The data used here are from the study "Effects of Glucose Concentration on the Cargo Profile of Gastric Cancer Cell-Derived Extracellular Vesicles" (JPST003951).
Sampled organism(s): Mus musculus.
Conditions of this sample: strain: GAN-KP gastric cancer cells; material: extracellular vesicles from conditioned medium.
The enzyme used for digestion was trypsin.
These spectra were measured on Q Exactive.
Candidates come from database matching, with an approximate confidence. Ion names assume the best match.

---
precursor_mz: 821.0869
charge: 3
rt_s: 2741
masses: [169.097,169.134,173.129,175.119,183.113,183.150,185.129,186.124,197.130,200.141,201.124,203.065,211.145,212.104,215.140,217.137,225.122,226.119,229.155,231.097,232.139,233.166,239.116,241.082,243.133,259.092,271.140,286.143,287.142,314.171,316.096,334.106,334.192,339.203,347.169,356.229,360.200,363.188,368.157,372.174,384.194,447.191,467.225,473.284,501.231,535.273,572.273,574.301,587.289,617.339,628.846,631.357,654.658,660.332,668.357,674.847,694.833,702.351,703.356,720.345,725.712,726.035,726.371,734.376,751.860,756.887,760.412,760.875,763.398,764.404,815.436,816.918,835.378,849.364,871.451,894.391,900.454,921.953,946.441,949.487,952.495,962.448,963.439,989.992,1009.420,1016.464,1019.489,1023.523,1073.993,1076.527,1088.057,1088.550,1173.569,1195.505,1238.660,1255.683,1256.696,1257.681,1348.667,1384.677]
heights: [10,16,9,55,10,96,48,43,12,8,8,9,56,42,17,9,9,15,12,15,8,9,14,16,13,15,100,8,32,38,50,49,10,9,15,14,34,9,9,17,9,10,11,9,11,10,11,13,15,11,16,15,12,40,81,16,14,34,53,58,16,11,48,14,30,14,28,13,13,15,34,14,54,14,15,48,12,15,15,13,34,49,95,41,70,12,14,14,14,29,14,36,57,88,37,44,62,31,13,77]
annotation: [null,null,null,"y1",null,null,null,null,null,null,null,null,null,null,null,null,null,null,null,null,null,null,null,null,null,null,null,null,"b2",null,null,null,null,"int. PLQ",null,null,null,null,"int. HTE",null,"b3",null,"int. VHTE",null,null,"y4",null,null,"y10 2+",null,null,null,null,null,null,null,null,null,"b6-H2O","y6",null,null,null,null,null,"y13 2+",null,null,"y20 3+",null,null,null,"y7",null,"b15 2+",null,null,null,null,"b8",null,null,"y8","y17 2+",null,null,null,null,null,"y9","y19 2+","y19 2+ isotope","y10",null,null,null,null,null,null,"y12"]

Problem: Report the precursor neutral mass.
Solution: 2460.239 Da, i.e. (m/z − 1.00728) × 3.

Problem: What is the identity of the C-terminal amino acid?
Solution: Arginine, written R.

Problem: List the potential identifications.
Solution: {"[+42.0106]-MLPVHTEVKPNPLQDANLC[+57.0215]SR": "near certain"}